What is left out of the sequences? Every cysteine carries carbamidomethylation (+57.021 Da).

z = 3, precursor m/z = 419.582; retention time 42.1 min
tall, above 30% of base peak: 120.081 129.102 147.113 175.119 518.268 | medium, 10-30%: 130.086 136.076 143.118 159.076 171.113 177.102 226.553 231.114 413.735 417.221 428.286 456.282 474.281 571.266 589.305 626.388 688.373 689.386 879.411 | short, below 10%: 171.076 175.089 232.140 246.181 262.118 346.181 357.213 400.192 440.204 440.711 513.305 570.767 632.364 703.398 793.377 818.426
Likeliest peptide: KIDVIGITNQR, firm, 99%
Modifications: none
Molecular formula: C54H97N17O17
Bonds covered: 7 of 10
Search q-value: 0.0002
Order not shown by the fragments: K1-D3, N9-Q10
Annotation: y1 = 175.119 | b3 = 357.213 | y3-NH3 = 400.192 | y3 = 417.221 | a4 = 428.286 | b4 = 456.282 | y4 = 518.268 | b6 = 626.388 | y6 = 688.373

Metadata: The specimen is from Fervidobacterium pennivorans DSM 9078. Experimental condition: strain: DSM 9078; genome: CP003260. The peptides come from proteins digested with trypsin. The instrument used was Orbitrap Exploris 480.